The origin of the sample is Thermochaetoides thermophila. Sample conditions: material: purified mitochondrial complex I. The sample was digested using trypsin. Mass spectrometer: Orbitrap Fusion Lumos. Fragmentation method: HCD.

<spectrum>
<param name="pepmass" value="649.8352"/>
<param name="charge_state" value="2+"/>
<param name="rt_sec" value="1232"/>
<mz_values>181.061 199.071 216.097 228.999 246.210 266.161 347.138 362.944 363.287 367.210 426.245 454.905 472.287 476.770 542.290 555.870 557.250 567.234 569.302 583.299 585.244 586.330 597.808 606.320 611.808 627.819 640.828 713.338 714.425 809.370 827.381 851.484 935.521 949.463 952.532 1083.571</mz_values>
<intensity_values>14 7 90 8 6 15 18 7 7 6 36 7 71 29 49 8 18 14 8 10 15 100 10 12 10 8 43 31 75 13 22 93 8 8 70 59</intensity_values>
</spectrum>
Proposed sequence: SQMTHKNPSLR
Certainty: confident, 99%
Elemental formula: C53H91N19O17S | Theoretical neutral mass: 1297.6561 Da | Error: -0.2 ppm | Matched intensity: 90% | Bond coverage: 7 of 10 | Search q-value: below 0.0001 | Protein match: Adenylyl cyclase-associated protein (CTHT_0034130, G0S645) | Protein positions: 334-344 | Measured neutral mass: 1297.656 Da | Residues whose order the peaks leave open: P8-R11
Interpreted peaks: b(2)-NH3 at 199.071; b(2) at 216.097; int. HK at 266.161; b(3) at 347.138; int. THK at 367.210; y(7)(2+) at 426.245; y(4) at 472.287; y(8)(2+) at 476.770; y(9)(2+) at 542.290; a(5) at 557.250; b(5)-H2O at 567.234; y(5)-NH3 at 569.302; b(5) at 585.244; y(5) at 586.330; y(10)-NH3(2+) at 597.808; y(10)(2+) at 606.320; precursor-H2O(2+) at 640.828; b(6) at 713.338; y(6) at 714.425; b(7)-H2O at 809.370; b(7) at 827.381; y(7) at 851.484; y(8) at 952.532; y(9) at 1083.571